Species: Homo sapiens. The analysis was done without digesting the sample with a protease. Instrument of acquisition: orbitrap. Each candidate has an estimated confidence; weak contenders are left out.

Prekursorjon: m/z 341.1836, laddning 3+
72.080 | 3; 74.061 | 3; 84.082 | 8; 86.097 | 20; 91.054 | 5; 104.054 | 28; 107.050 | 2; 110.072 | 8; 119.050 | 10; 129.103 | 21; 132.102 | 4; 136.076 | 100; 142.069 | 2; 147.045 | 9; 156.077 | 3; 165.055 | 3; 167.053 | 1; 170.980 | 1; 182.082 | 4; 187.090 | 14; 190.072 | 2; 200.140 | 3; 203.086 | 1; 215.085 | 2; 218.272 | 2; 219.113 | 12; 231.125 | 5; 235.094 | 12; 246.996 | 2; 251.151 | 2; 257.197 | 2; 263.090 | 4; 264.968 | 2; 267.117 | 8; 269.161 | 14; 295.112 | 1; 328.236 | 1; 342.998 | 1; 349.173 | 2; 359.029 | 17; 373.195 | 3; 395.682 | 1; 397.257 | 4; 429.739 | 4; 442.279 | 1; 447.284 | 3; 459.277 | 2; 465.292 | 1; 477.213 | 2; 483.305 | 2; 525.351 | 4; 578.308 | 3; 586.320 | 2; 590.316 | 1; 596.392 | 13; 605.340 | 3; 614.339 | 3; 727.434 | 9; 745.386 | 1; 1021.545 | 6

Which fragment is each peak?
132.102 y1 +L; 269.161 y2 +H; 397.257 y3 +K; 525.351 y4 +K; 596.392 y5 +A; 727.434 y6 +M; 429.739 y7^2 +M; 295.112 b2 +YM; 251.151 y2-H2O; 267.117 a2; 200.140 AK internal; 203.086 MA internal; 235.094 MM-CO internal; 257.197 KK internal; 263.090 MM internal; 328.236 AKK internal; 459.277 MAKK internal; 465.292 AKKH internal; 84.082 Imm-K-NH3; 86.097 Imm-L/I; 104.054 Imm-M; 110.072 Imm-H; 136.076 Imm-Y

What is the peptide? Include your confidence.
YMMAKKHL
Probability correct: 0.99